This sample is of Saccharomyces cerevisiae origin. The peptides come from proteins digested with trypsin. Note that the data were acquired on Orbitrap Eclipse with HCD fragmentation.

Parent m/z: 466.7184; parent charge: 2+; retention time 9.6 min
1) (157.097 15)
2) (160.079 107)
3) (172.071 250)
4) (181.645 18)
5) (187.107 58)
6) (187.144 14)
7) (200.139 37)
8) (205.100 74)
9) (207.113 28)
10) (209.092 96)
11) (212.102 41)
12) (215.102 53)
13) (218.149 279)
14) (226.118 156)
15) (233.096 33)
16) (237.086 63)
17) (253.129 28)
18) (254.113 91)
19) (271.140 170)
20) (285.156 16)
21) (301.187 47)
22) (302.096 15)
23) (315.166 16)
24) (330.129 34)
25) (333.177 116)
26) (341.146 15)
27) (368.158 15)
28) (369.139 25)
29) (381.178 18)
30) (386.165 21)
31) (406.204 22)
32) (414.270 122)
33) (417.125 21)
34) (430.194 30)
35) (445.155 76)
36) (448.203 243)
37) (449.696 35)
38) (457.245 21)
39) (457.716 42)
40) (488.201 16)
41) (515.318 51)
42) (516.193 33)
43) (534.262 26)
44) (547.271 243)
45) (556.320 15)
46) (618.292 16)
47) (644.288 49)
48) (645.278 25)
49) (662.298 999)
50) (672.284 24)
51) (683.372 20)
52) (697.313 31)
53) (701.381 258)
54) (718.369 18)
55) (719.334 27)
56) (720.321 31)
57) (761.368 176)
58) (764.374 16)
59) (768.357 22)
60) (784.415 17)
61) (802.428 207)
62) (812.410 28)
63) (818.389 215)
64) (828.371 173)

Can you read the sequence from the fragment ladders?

Precursor: m/z 466.7184; charge: 2+; neutral mass: 931.422 Da.

Series: y; read from: C-terminus; start: water plus a proton (19.018):
y2 218.149: +199.131 = tentatively A + K, order unknown
y3 333.177: +115.028 = D
y4 448.203: +115.026 = D
y5 547.271: +99.068 = V
y6 662.298: +115.027 = D
y7 761.368: +99.070 = V
y8 818.389: +57.021 = G
Step from the final y ion to the whole peptide (MH+): 114.04 = N

b ladder, starting at 1.007 for a proton, read from the N-terminus:
b2 172.071: +171.064 = tentatively G + N, order unknown
b3 271.140: +99.069 = V
b4 386.165: +115.025 = D

What the steps support is NGVDVDD(199.131 Da); they leave the rest open.

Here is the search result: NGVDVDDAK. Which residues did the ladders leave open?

The gap of 199.131 is AK, calculated 199.132.
Its calculated mass is 931.425 Da, and the precursor gives 931.422.

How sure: 0.99
Annotated peaks:
- 157.097: internal GV
- 172.071: b2
- 187.107: internal VD-CO
- 200.139: y2-H2O
- 215.102: internal VD
- 218.149: y2
- 253.129: b3-H2O
- 254.113: b3-NH3
- 271.140: b3
- 302.096: internal DDA
- 315.166: y3-H2O
- 330.129: internal DVD
- 333.177: y3
- 368.158: b4-H2O
- 369.139: b4-NH3
- 386.165: b4
- 430.194: y4-H2O
- 445.155: internal DVDD
- 448.203: y4
- 457.716: parent-H2O++
- 547.271: y5
- 644.288: y6-H2O
- 645.278: y6-NH3
- 662.298: y6
- 761.368: y7
- 818.389: y8